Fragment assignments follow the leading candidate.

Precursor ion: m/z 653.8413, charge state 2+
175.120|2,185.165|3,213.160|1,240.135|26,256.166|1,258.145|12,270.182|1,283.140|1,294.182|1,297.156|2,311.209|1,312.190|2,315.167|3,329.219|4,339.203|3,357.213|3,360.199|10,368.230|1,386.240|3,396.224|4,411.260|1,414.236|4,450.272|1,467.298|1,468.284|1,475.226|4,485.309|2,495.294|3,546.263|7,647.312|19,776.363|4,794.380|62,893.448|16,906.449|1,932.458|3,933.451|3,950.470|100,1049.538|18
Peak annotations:
175.120 y1 +R
360.199 y3 +NA
475.226 y4 +D
546.263 y5 +A
647.312 y6 +T
794.380 y7 +F
893.448 y8 +V
950.470 y9 +G
1049.538 y10 +V
258.145 b3 +GSL
357.213 b4 +V
414.236 b5 +G
776.363 y7-H2O
932.458 y9-H2O
933.451 y9-NH3
240.135 b3-H2O
339.203 b4-H2O
396.224 b5-H2O
495.294 b6-H2O
329.219 a4
386.240 a5
185.165 internal LV-CO
213.160 internal LV
256.166 internal VGV
270.182 internal LVG
Proposed sequence: GSLVGVFTADNAR
Assignment confidence: 0.99
PTMs: none | Molecular formula: C56H91N17O19 | Calculated monoisotopic mass: 1305.6677 Da | Precursor error: +0.3 ppm | Matched intensity: 94% | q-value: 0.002 | Neutral mass: 1305.668 Da | Residues whose order the peaks leave open: G1-L3, N11-A12

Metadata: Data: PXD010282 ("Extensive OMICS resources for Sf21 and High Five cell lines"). Species in the dataset: Spodoptera frugiperda and Trichoplusia ni. Experimental condition: strain: High Five; material: cells; extract: tryptic peptides, high pH reversed-phase prefractionated; method: MaxQuant Andromeda peak list, HCD FTMS. enzyme=trypsin. These are deconvoluted peaks, so an ion of higher charge, the precursor included, can appear at its 1+ m/z.